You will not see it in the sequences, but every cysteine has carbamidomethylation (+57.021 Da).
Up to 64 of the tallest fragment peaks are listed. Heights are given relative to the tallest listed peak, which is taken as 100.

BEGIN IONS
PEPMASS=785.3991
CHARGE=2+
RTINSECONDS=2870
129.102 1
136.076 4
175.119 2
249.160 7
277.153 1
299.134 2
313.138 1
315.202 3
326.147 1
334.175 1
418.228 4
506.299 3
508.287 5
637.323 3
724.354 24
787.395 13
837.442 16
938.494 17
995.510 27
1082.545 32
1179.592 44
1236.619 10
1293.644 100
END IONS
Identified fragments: 175.119 = y1; 508.287 = y4; 637.323 = y5; 724.354 = y6; 837.442 = y7; 938.494 = y8; 995.510 = y9; 1082.545 = y10; 1179.592 = y11; 1236.619 = y12; 1293.644 = y13; 277.153 = b2; 334.175 = b3; 249.160 = a2; 299.134 = internal-GGPS; 136.076 = Y immonium
Assignment: YLGGPSGTISESVFR 0.99
Chemical formula: C70H108N18O23
Theoretical neutral mass: 1568.7835 Da
Error: +0.1 ppm
Explained intensity: 91%
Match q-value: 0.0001
From protein: Methyltransferase type 11 domain-containing protein (CHLRE_08g375550v5, A0A2K3DHN7)
Observed mass: 1568.784 Da
Stretches of unproven order: Y1-L2, S12-F14

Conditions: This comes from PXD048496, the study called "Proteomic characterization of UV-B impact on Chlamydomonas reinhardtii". The sample was prepared from Chlamydomonas reinhardtii. Recorded for this sample: material: cells, membrane-enriched pellet; treatment: UV-B; time: 16 h; medium: High Salt Medium. The protein sample was treated with trypsin for digestion. The instrument used was Q Exactive HF.